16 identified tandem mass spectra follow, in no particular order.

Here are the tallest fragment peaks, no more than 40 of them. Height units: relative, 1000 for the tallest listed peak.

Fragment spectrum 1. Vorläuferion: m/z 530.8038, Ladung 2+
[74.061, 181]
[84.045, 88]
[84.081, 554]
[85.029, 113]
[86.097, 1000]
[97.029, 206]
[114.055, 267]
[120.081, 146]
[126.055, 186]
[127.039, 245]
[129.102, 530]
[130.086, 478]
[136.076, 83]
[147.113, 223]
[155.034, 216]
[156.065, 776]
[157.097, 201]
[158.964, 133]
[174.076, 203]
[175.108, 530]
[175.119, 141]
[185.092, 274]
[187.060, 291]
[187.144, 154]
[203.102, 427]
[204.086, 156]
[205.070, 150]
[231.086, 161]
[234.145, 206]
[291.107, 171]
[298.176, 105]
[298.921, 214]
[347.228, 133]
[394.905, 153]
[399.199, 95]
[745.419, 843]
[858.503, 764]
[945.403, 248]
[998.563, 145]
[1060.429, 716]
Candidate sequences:
1. TTLGNNLLSK, very high
Elemental formula: C45H81N13O16
Source protein: Adenylyl-sulfate kinase (cysC, A0A060HMS6)
Protein's organism: Nitrososphaera viennensis
Peak identities:
- 86.097: imm. L/I
- 745.419: y7
- 858.503: y8
- 84.081: imm. K-NH3
- 175.108: a2
- 129.102: y1-H2O
- 130.086: y1-NH3
- 203.102: b2
- 185.092: b2-H2O
- 147.113: y1
- 234.145: y2
- 74.061: a1
- 347.228: y3
- 298.176: b3-H2O
- 399.199: internal LGNN

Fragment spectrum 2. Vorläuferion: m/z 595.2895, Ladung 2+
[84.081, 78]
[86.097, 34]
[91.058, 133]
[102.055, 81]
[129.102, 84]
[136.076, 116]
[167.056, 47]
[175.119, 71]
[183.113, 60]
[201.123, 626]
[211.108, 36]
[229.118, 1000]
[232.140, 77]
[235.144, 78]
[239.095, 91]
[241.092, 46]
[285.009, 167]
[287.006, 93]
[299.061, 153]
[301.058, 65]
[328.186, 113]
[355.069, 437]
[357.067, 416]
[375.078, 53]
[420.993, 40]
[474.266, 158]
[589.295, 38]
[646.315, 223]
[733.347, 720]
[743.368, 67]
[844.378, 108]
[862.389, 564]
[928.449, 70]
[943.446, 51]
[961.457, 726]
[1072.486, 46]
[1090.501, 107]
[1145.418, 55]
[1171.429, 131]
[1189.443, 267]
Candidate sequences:
1. VEVESGDEIGR, very high
Elemental formula: C48H80N14O21
Source protein: histidine kinase (NVIE_026350, A0A060HK76)
Protein's organism: Nitrososphaera viennensis
Peak identities:
- 229.118: b2
- 961.457: y9
- 733.347: y7
- 201.123: a2
- 862.389: y8
- 646.315: y6
- 474.266: y4
- 328.186: b3
- 844.378: y8-H2O
- 1090.501: y10
- 102.055: imm. E
- 232.140: y2
- 175.119: y1
- 943.446: y9-H2O
- 1072.486: y10-H2O
- 589.295: y5
- 211.108: b2-H2O
- 86.097: imm. L/I

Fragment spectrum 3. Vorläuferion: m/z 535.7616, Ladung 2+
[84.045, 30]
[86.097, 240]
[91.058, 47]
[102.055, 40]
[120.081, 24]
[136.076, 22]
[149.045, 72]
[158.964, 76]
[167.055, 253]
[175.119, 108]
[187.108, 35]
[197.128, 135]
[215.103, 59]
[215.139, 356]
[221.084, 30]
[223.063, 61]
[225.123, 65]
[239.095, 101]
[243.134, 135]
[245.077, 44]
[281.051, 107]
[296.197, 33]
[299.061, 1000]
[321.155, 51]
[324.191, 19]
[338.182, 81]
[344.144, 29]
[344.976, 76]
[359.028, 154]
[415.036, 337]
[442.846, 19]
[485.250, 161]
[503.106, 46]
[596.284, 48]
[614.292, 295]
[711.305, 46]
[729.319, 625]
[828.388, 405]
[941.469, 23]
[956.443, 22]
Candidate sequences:
1. ELVDEFYR, very high
Elemental formula: C49H71N11O16
Source protein: DUF6438 domain-containing protein (NVIE_000070, A0A060HBN0)
Protein's organism: Nitrososphaera viennensis
Peak identities:
- 729.319: y5
- 828.388: y6
- 215.139: a2
- 614.292: y4
- 86.097: imm. L/I
- 485.250: y3
- 243.134: b2
- 175.119: y1
- 338.182: y2
- 225.123: b2-H2O
- 215.103: internal VD
- 321.155: y2-NH3
- 596.284: y4-H2O
- 711.305: y5-H2O
- 245.077: internal DE
- 102.055: a1
- 187.108: internal VD-CO
- 84.045: imm. E-H2O
- 344.144: internal VDE
- 120.081: imm. F
- 941.469: y7
- 136.076: imm. Y
- 324.191: b3-H2O

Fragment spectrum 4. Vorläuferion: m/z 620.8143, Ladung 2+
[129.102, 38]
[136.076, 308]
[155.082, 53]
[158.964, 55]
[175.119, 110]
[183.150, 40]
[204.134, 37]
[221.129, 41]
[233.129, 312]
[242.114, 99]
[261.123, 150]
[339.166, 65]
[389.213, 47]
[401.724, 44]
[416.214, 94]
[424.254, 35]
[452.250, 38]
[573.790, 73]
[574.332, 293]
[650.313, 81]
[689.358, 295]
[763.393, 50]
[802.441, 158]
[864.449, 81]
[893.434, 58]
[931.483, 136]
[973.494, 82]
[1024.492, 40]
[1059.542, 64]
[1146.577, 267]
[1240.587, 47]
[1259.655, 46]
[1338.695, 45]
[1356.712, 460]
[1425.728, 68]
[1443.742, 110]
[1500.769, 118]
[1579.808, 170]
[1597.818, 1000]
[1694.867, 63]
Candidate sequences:
1. FTQTLYAPDGK, high
Elemental formula: C57H85N13O18
Source protein: Copper resistance protein CopC/CopD (NVIE_014310, A0A060HR63)
Protein's organism: Nitrososphaera viennensis
Peak identities:
- 136.076: imm. Y
- 416.214: y4
- 650.313: y6
- 864.449: y8
- 763.393: y7
- 221.129: a2
- 129.102: y1-H2O
- 204.134: y2

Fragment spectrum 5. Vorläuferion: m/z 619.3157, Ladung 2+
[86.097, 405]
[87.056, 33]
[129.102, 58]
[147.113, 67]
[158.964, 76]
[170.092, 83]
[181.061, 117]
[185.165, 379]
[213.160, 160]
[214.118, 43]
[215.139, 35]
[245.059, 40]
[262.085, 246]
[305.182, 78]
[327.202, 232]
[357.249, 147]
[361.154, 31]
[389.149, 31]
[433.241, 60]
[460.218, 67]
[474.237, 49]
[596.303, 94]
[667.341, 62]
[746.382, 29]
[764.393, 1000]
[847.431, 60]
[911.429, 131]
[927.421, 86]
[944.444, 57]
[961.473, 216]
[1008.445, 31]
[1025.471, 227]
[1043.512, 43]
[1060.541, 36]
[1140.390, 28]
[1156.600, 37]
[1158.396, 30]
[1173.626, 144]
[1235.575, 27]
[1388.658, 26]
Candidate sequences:
1. IVNM(+15.99)PAYQSAK, very high
Elemental formula: C54H88N14O17S
Source protein: Uncharacterized protein (NVIE_014250, A0A060HK41)
Protein's organism: Nitrososphaera viennensis
Peak identities:
- 764.393: y7
- 86.097: imm. L/I
- 185.165: a2
- 262.085: internal NM(+15.99)
- 327.202: b3
- 1025.471: y9
- 961.473: y9-CH4SO
- 213.160: b2
- 911.429: y8
- 596.303: y5
- 305.182: y3
- 147.113: y1
- 460.218: internal PAYQ
- 667.341: y6
- 847.431: y8-CH4SO
- 433.241: y4
- 129.102: y1-H2O
- 474.237: b4
- 214.118: internal VN
- 1060.541: y10-CH4SO
- 87.056: imm. N
- 1008.445: y9-NH3
- 361.154: internal VNM(+15.99)
- 746.382: y7-H2O

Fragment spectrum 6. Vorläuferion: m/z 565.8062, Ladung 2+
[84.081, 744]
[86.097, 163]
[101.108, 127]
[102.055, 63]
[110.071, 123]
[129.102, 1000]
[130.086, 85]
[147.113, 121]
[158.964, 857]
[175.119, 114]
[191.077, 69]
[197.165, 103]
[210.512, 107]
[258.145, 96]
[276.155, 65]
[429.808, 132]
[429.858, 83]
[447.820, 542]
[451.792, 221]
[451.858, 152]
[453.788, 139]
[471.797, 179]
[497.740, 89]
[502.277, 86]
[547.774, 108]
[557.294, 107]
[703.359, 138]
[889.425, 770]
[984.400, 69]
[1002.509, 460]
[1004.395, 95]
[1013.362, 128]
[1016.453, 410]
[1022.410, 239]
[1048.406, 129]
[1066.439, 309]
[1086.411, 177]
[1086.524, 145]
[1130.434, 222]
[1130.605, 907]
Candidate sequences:
1. KLGEINEAEK, very high
Elemental formula: C48H83N13O18
Source protein: Putative archaeal cell division protein CdvA with coiled-coil domain (cdvA, A0A060HL45)
Protein's organism: Nitrososphaera viennensis
Peak identities:
- 129.102: y1-H2O
- 1130.605: p
- 889.425: y8
- 84.081: imm. K-NH3
- 1002.509: y9
- 86.097: imm. L/I
- 703.359: y6
- 101.108: a1
- 147.113: y1
- 557.294: p-NH3 2+
- 258.145: y2-H2O
- 130.086: y1-NH3
- 276.155: y2
- 102.055: imm. E

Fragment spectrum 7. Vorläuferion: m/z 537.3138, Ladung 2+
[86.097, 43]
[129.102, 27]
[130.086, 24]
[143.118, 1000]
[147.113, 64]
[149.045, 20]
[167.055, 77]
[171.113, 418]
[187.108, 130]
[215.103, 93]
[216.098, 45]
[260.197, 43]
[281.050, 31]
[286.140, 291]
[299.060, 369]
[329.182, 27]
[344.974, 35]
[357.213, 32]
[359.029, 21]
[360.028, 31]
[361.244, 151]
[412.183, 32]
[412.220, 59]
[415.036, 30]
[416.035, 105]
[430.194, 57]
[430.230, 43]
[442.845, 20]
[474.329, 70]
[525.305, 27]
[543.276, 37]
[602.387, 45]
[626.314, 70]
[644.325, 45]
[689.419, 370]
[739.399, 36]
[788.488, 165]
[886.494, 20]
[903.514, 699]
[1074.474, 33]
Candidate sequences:
1. AVDVSQITIK, very high
Elemental formula: C47H84N12O16
Source protein: DNA/RNA-binding protein Alba (albA2, A0A060HN46)
Protein's organism: Nitrososphaera viennensis
Peak identities:
- 143.118: a2
- 903.514: y8
- 171.113: b2
- 689.419: y6
- 286.140: b3
- 788.488: y7
- 361.244: y3
- 187.108: internal VS
- 215.103: internal VD
- 474.329: y4
- 147.113: y1
- 430.194: internal DVSQ
- 216.098: internal SQ
- 602.387: y5
- 86.097: imm. L/I
- 260.197: y2
- 430.230: internal SQIT
- 329.182: internal SQI
- 129.102: y1-H2O
- 130.086: y1-NH3
- 886.494: y8-NH3

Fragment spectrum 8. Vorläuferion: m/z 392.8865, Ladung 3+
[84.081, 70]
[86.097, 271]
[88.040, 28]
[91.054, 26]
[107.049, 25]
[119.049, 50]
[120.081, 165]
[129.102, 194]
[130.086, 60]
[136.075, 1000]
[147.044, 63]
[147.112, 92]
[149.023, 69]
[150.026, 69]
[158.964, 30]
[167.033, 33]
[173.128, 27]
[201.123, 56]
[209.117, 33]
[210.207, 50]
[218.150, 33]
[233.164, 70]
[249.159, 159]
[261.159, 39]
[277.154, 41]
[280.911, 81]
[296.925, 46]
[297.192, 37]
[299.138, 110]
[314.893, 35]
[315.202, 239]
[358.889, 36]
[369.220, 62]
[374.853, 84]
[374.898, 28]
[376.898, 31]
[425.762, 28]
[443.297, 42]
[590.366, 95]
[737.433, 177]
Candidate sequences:
1. YYLFFKPAK, very high
Elemental formula: C62H85N11O12
Source protein: Glycosyltransferase 2-like domain-containing protein (NVIE_016690, A0A060HRZ9)
Protein's organism: Nitrososphaera viennensis
Peak identities:
- 136.075: imm. Y
- 86.097: imm. L/I
- 315.202: y3
- 129.102: y1-H2O
- 737.433: y6
- 120.081: imm. F
- 249.159: internal YL-CO
- 299.138: a2
- 590.366: y5
- 147.112: y1
- 84.081: imm. K-NH3
- 233.164: internal LF-CO
- 369.220: y6 2+
- 130.086: y1-NH3
- 201.123: y2-NH3
- 443.297: y4
- 277.154: internal YL
- 261.159: internal LF
- 297.192: y3-H2O
- 218.150: y2
- 425.762: y7 2+

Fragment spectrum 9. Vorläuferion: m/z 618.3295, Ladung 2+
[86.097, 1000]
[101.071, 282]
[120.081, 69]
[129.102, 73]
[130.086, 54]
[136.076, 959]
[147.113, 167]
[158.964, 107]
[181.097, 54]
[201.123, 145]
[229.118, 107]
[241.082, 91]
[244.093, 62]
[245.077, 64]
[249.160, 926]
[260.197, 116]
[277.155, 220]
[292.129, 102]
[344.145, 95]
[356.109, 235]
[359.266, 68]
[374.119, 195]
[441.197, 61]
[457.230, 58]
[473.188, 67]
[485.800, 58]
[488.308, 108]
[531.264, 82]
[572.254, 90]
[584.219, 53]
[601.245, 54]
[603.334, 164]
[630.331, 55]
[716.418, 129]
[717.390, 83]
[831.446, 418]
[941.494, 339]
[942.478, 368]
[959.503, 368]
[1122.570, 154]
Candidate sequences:
1. LYQDIDEVIK, very high
Elemental formula: C56H90N12O19
Source protein: A-type ATP synthase subunit I (atpI, A0A060HN12)
Protein's organism: Nitrososphaera viennensis
Peak identities:
- 86.097: imm. L/I
- 136.076: imm. Y
- 249.160: a2
- 831.446: y7
- 959.503: y8
- 942.478: y8-NH3
- 941.494: y8-H2O
- 101.071: imm. Q
- 277.155: b2
- 147.113: y1
- 603.334: y5
- 1122.570: y9
- 201.123: internal DI-CO
- 716.418: y6
- 260.197: y2
- 488.308: y4
- 229.118: internal DI
- 292.129: internal YQ
- 344.145: internal DID
- 129.102: y1-H2O
- 359.266: y3
- 473.188: internal DIDE
- 245.077: internal DE
- 244.093: internal QD
- 457.230: internal IDEV
- 130.086: y1-NH3

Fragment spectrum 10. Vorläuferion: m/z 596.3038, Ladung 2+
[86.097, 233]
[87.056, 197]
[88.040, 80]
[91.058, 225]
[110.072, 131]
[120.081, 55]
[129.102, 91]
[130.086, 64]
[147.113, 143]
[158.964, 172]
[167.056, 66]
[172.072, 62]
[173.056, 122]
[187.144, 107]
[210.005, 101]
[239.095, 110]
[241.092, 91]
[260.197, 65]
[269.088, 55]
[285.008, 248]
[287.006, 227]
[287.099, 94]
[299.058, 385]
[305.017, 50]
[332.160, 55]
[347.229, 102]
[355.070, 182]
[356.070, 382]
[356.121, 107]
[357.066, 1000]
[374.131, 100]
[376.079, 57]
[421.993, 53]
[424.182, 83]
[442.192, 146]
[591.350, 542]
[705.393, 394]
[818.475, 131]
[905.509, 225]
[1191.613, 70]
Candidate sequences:
1. DGNSLNPFSIK, very high
Elemental formula: C52H82N14O18
Source protein: Peptide/opine/nickel ABC uptake transporter, substrate-binding protein (NVIE_016160, A0A060HK31)
Protein's organism: Nitrososphaera viennensis
Peak identities:
- 591.350: y5
- 705.393: y6
- 86.097: imm. L/I
- 905.509: y8
- 87.056: imm. N
- 147.113: y1
- 818.475: y7
- 173.056: b2
- 356.121: b4-H2O
- 347.229: y3
- 374.131: b4
- 287.099: b3
- 129.102: y1-H2O
- 88.040: a1
- 260.197: y2
- 130.086: y1-NH3
- 269.088: b3-H2O
- 120.081: imm. F
- 332.160: internal PFS

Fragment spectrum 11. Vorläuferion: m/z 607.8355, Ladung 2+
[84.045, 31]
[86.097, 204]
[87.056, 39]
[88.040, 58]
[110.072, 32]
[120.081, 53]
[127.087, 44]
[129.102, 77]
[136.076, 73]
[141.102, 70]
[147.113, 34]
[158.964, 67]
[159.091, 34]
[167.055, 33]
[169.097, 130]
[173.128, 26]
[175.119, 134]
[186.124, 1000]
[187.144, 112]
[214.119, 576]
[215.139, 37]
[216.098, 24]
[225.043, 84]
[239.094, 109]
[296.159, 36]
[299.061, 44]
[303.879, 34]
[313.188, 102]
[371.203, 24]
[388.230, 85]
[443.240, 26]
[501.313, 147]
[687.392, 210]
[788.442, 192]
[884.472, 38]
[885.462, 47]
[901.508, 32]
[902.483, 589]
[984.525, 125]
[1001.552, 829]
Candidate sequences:
1. NVVNTWLNVR, very high
Elemental formula: C54H87N17O15
Source protein: Large ribosomal subunit protein uL15 (rpl15p, A0A060HG71)
Protein's organism: Nitrososphaera viennensis
Peak identities:
- 186.124: a2
- 1001.552: y8
- 902.483: y7
- 214.119: b2
- 687.392: y5
- 86.097: imm. L/I
- 788.442: y6
- 501.313: y4
- 175.119: y1
- 984.525: y8-NH3
- 313.188: b3
- 388.230: y3
- 885.462: y7-NH3
- 87.056: a1
- 884.472: y7-H2O
- 296.159: b3-NH3
- 159.091: imm. W
- 371.203: y3-NH3
- 216.098: internal NT

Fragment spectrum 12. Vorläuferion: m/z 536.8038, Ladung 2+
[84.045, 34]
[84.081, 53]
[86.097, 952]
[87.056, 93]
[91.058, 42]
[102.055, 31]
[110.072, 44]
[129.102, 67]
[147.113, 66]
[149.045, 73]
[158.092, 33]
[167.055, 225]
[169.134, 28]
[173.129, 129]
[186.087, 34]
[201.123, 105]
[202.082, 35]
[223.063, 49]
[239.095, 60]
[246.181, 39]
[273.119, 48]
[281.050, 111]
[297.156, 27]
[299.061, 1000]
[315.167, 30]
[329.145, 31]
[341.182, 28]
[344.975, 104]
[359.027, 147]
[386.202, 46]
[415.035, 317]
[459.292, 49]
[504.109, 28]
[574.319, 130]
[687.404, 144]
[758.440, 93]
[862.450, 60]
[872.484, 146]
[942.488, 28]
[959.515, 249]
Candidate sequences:
1. ISNAIDNVVK, very high
Elemental formula: C46H81N13O16
Source protein: DUF432 domain-containing protein (NVIE_000120, A0A060HBN5)
Protein's organism: Nitrososphaera viennensis
Peak identities:
- 86.097: imm. L/I
- 959.515: y9
- 872.484: y8
- 687.404: y6
- 574.319: y5
- 173.129: a2
- 201.123: b2
- 758.440: y7
- 87.056: imm. N
- 129.102: y1-H2O
- 147.113: y1
- 84.081: imm. K-NH3
- 459.292: y4
- 273.119: internal SNA
- 386.202: b4
- 246.181: y2
- 202.082: internal SN
- 186.087: internal NA
- 158.092: internal NA-CO
- 329.145: internal DNV
- 315.167: b3
- 942.488: y9-NH3
- 297.156: b3-H2O

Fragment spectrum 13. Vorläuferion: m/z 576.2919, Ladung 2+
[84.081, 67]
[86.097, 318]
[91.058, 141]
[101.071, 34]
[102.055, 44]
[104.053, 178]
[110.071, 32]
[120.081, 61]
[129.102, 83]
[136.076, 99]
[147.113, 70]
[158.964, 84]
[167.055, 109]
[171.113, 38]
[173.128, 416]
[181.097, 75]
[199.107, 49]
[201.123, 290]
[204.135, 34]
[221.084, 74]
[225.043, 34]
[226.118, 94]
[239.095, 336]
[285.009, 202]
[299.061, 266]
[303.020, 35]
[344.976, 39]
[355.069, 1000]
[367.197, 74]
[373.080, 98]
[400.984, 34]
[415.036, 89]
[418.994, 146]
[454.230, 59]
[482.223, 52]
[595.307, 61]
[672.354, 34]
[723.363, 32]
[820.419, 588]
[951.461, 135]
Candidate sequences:
1. SIMPQIDYGK, very high
Elemental formula: C51H82N12O16S
Source protein: NADH-quinone oxidoreductase subunit I (nuoI, A0A060HFL4)
Protein's organism: Nitrososphaera viennensis
Peak identities:
- 820.419: y7
- 173.128: a2
- 86.097: imm. L/I
- 201.123: b2
- 104.053: imm. M
- 951.461: y8
- 136.076: imm. Y
- 226.118: internal PQ
- 129.102: y1-H2O
- 367.197: y3
- 147.113: y1
- 84.081: imm. K-NH3
- 595.307: y5
- 454.230: internal PQID
- 482.223: y4
- 101.071: imm. Q
- 204.135: y2
- 723.363: y6

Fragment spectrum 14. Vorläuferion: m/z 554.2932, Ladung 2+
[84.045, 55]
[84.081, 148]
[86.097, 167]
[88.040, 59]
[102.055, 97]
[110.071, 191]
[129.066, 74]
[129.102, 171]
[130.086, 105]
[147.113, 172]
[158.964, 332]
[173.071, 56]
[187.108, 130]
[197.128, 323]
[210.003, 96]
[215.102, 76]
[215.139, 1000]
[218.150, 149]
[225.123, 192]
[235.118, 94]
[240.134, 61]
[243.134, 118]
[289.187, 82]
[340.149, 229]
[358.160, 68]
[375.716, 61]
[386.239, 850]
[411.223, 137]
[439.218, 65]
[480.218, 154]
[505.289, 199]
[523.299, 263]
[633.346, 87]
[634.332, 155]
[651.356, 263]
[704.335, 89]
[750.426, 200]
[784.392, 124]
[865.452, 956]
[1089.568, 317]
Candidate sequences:
1. EIDVQHPAAK, very high
Elemental formula: C48H78N14O16
Peak identities:
- 215.139: a2
- 865.452: y8
- 386.239: y4
- 523.299: y5
- 651.356: y6
- 340.149: b3-H2O
- 750.426: y7
- 225.123: b2-H2O
- 110.071: imm. H
- 147.113: y1
- 129.102: y1-H2O
- 86.097: imm. L/I
- 634.332: y6-NH3
- 480.218: internal DVQH
- 218.150: y2
- 84.081: imm. K-NH3
- 187.108: internal DV-CO
- 243.134: b2
- 130.086: y1-NH3
- 102.055: a1
- 235.118: internal HP
- 704.335: b6-H2O
- 289.187: y3
- 215.102: internal DV
- 358.160: b3
- 439.218: b4-H2O
- 240.134: internal PAA
- 375.716: y7 2+
- 88.040: imm. D
- 84.045: imm. E-H2O

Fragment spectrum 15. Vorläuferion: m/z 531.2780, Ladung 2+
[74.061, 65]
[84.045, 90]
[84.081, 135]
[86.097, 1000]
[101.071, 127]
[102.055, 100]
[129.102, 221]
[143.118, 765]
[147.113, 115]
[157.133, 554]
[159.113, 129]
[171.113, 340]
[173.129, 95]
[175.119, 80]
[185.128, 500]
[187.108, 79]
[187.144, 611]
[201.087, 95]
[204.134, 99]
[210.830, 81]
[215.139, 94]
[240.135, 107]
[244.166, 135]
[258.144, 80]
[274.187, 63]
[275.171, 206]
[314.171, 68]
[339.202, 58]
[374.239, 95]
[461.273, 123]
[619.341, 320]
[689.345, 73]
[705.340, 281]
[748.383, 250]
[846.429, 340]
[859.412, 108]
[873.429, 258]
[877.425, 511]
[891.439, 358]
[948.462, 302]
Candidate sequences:
1. LAEESASVAGK, very high
Elemental formula: C44H76N12O18
Source protein: Chromosome segregation protein SMC (NVIE_003250, A0A060HLQ4)
Protein's organism: Nitrososphaera viennensis
Peak identities:
- 86.097: imm. L/I
- 143.118: internal VA-CO
- 157.133: a2
- 877.425: y9
- 185.128: b2
- 171.113: internal VA
- 619.341: y7
- 948.462: y10
- 748.383: y8
- 129.102: y1-H2O
- 275.171: y3
- 84.081: imm. K-NH3
- 461.273: y5
- 147.113: y1
- 859.412: y9-H2O
- 102.055: imm. E
- 204.134: y2
- 201.087: internal AE
- 374.239: y4
- 84.045: imm. E-H2O
- 258.144: y3-NH3
- 187.108: y2-NH3
- 314.171: b3

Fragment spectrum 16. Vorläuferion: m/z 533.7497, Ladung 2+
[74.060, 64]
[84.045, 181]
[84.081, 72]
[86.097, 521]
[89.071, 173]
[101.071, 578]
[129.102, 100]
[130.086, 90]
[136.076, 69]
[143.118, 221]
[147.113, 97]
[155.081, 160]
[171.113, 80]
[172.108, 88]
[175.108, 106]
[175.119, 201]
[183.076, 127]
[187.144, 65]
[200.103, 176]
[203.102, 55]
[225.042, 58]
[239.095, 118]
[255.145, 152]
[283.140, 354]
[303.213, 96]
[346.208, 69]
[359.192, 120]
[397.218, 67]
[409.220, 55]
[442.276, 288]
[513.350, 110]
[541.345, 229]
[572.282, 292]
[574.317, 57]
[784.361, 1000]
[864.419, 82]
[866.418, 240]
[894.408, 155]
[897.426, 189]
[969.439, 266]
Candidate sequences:
1. PGQPDYYAR, very high
Elemental formula: C48H67N13O15
Source protein: DUF373 family protein (NVIE_017130, A0A060HR39)
Protein's organism: Nitrososphaera viennensis
Peak identities:
- 784.361: y6
- 101.071: imm. Q
- 283.140: b3
- 572.282: y4
- 969.439: y8
- 175.119: y1
- 84.045: imm. Q-NH3
- 155.081: b2
- 894.408: y7-H2O
- 255.145: a3
- 136.076: imm. Y
- 409.220: y3

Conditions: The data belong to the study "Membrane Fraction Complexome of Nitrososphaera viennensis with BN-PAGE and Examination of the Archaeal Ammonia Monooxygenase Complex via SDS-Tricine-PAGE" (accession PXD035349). The sample was prepared from Nitrososphaera viennensis EN76. The protease used was trypsin. The instrument was Q Exactive HF. Fragment m/z values are singly charged equivalents where a charge could be assigned, and as recorded otherwise.